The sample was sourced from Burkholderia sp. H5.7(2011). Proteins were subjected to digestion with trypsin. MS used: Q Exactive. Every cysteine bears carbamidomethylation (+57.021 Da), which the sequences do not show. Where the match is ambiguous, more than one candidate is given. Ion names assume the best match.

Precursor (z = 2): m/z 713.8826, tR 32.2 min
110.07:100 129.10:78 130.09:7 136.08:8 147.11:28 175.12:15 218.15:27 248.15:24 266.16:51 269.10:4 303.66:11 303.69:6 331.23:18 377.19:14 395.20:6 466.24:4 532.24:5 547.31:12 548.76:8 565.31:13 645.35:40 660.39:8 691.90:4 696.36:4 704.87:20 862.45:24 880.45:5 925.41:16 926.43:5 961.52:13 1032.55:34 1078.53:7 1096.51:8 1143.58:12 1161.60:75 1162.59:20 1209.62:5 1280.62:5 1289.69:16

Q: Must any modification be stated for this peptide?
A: No modifications to list.

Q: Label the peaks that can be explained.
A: 147.11 (y1), 218.15 (y2), 331.23 (y3), 547.31 (y5), 660.39 (y6), 862.45 (y8), 961.52 (y9), 1032.55 (y10), 1161.60 (y11), 1289.69 (y12), 645.35 (y12^2+), 266.16 (b2), 395.20 (b3), 466.24 (b4), 565.31 (b5), 880.45 (b8), 1096.51 (b10), 548.76 (b10^2+), 1209.62 (b11), 129.10 (y1-18), 130.09 (y1-17), 1143.58 (y11-18), 248.15 (b2-18), 377.19 (b3-18), 1078.53 (b10-18), 704.87 (precursor-18^2+), 110.07 (H immonium)

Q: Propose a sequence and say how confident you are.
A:
1. HKEAVSDLSELAK	near certain

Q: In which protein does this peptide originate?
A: 2-oxoglutarate dehydrogenase E1 component (E3D37_08625, A0AAX2RVS6, Burkholderia cepacia), residues 797 to 809; it is shared, with other genes numbering 4.

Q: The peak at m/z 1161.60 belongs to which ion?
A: m/z 1161.60, ion y11, the last 11 residues (EAVSDLSELAK), charge 1+.

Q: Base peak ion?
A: The peak at m/z 110.07 is the ion H immonium, which here means the immonium ion of histidine.